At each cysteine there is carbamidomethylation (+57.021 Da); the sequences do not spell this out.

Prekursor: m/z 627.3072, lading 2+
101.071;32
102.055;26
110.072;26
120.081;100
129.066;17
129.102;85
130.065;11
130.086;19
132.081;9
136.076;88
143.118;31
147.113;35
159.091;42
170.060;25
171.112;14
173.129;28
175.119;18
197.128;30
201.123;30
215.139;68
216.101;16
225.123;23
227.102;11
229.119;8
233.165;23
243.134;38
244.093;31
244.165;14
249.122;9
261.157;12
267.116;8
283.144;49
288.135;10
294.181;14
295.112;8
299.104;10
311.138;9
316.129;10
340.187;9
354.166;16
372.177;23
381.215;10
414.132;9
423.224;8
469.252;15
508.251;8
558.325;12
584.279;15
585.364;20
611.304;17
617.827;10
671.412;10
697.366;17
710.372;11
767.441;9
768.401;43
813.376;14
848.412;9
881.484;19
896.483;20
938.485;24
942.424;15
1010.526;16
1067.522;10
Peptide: WEDLVTESFK
Confidence: 99%
Mods: none; Monoisotopic mass: 1252.5976 Da; Mass error: +1.8 ppm; Explained intensity: 30%; Bonds covered: 7 of 9; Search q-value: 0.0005; Protein: Indole-3-acetaldehyde oxidase (PSYICH_LOCUS9388, A0A9P0D117); Residues: 1099-1108; Observed mass: 1252.600 Da; Residues whose order the peaks leave open: D3-L4, T6-E7
Ions assigned: Imm-E (102.055), Imm-F (120.081), y1-H2O (129.102), y1-NH3 (130.086), y1 (147.113), Imm-W (159.091), a2 (288.135), y2 (294.181), b2 (316.129), y3 (381.215), y5 (611.304), y6 (710.372), y8 (938.485), b8-H2O (942.424), y9 (1067.522)

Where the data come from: The sample derives from Psylliodes chrysocephalus. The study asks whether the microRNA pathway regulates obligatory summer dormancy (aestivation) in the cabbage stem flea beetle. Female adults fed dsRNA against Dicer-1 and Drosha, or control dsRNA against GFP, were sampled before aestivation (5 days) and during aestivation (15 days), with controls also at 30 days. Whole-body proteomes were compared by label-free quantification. Sample conditions: material: whole body, adult females (pool of 4). Protease: trypsin. Which instrument and fragmentation? Q Exactive and HCD.